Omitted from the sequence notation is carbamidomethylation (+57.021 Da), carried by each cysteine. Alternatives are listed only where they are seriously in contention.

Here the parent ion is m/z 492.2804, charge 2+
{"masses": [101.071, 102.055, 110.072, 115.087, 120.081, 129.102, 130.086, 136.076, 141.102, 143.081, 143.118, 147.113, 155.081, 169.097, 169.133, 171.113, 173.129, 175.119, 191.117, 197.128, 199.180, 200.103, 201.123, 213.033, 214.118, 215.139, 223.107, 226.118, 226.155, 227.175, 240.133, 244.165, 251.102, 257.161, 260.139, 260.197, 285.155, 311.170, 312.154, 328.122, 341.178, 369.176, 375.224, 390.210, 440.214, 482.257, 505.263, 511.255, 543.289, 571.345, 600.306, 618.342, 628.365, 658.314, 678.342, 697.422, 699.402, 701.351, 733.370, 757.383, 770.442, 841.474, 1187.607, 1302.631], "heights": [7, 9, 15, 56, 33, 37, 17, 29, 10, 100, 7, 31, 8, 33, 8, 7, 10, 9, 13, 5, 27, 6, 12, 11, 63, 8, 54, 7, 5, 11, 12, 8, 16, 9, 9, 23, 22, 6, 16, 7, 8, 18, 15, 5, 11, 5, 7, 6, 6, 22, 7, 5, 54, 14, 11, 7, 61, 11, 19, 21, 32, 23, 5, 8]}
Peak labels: [(143.081, "b2"), (214.118, "b3"), (699.402, "y7"), (115.087, "a2"), (628.365, "y6"), (129.102, "y1-H2O"), (770.442, "y8"), (147.113, "y1"), (841.474, "y9"), (260.197, "y2"), (571.345, "y5"), (285.155, "b4"), (369.176, "internal GPVD"), (130.086, "y1-NH3"), (312.154, "internal PVD"), (375.224, "y3"), (257.161, "a4"), (169.133, "internal PV-CO"), (155.081, "internal GP"), (226.118, "internal AGP"), (200.103, "internal AAG"), (197.128, "internal PV")]
Peptide call: AAAAAGPVDIK
Assignment confidence: very strong
PTMs: none
Monoisotopic mass: 982.5447 Da
Precursor error: +1.5 ppm
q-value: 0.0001
Observed mass: 982.546 Da
Residues the ladder does not order: P7-V8

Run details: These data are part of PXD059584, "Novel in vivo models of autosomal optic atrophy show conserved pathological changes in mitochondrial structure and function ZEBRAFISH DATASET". organism=Danio rerio. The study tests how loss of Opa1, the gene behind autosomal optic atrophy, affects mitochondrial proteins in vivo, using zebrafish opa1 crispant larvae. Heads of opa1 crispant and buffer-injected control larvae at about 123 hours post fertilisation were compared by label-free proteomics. Recorded for this sample: material: larval heads. The proteins underwent trypsin digestion. Recorded on Q Exactive. Peaks come from MaxQuant's processed lists, in which most multiply charged fragments are given as 1+.